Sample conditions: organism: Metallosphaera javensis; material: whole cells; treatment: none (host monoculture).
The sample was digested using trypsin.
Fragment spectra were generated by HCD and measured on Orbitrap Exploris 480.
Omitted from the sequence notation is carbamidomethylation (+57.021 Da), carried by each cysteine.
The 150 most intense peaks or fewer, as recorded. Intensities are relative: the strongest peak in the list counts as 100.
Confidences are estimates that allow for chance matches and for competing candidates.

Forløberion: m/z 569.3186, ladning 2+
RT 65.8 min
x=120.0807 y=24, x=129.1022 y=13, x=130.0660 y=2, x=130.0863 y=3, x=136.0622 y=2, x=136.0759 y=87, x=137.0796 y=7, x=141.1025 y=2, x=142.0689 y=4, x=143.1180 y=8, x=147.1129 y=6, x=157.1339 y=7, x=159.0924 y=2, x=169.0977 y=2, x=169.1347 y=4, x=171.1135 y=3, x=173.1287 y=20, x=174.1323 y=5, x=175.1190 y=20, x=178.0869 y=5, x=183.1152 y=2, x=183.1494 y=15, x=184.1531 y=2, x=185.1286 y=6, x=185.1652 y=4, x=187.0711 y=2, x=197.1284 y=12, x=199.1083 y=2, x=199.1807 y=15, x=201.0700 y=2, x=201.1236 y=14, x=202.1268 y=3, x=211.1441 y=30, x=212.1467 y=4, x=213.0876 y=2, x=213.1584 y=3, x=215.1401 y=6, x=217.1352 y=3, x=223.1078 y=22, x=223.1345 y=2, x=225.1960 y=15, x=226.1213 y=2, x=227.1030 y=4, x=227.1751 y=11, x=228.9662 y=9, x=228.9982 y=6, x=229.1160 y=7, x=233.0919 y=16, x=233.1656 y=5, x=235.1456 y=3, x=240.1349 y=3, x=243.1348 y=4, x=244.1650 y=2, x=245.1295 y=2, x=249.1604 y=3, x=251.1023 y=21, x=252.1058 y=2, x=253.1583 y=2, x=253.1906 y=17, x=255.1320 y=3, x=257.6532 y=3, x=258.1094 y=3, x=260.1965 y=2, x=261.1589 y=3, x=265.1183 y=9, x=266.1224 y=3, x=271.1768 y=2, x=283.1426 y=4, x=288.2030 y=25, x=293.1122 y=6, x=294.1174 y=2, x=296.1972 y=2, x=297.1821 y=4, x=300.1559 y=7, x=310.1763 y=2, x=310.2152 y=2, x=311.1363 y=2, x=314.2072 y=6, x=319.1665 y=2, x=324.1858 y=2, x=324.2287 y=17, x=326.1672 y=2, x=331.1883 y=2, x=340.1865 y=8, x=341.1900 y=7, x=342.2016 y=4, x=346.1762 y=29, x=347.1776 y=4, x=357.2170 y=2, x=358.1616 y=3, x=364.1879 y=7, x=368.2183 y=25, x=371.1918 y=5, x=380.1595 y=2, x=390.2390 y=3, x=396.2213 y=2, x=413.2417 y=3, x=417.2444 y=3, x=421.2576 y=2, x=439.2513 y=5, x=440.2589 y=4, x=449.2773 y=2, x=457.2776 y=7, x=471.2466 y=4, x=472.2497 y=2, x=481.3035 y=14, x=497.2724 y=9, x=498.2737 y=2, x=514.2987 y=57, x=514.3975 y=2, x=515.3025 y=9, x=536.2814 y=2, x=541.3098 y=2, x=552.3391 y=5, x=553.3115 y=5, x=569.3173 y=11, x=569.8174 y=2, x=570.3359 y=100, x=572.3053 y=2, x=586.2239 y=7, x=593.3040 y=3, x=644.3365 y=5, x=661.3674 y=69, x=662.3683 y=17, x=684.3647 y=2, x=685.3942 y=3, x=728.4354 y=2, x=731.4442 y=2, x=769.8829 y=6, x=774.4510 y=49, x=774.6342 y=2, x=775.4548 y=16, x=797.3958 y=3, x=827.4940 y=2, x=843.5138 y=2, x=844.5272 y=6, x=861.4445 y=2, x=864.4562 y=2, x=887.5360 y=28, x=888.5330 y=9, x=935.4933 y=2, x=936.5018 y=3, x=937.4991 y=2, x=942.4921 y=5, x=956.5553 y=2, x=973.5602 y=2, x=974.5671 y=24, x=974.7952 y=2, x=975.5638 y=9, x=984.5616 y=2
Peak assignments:
Imm-Y: 136.0759
y(5): 661.3674
y(4): 514.2987
y(6): 774.4510
b(3)-H2O: 346.1762
y(7): 887.5360
y(2): 288.2030
y(8): 974.5671
Imm-F: 120.0807
a(2): 223.1078
b(2): 251.1023
internal SL-CO: 173.1287
y(1): 175.1190
y(5) M+1: 662.3683
y(6) M+1: 775.4548
b(2)-H2O: 233.0919
internal LL-CO: 199.1807
internal SL: 201.1236
internal LL: 227.1751
precursor++: 569.3173
y(8) M+1: 975.5638
y(4) M+1: 515.3025
y(4)-NH3: 497.2724
y(7) M+1: 888.5330
internal PEL: 340.1865
b(3): 364.1879
Imm-Y M+1: 137.0796
internal SLL: 314.2072
internal EL-CO: 215.1401
internal SL-CO M+1: 174.1323
internal LF-CO: 233.1656
y(5)-NH3: 644.3365
internal EL: 243.1348
b(3)-H2O M+1: 347.1776
internal PE: 227.1030
internal SL M+1: 202.1268
internal FP-CO: 217.1352
y(4)++: 257.6532
y(3): 417.2444
internal LF: 261.1589
y(5)++: 331.1883
y(4)-NH3 M+1: 498.2737
internal SLL-H2O: 296.1972
internal FP: 245.1295
internal PE-CO: 199.1083
y(2)-NH3: 271.1768
b(2) M+1: 252.1058
precursor++ M+1: 569.8174
y(8)-H2O: 956.5553
Ranked matches:
  YSLLFPELR: very high, 99%
Molecular formula: C55H84N12O14 | Calculated mass: 1136.6230 Da | Explained intensity: 56% | Bonds covered: 8 of 8 | Neutral mass: 1136.623 Da | Order taken from the database: none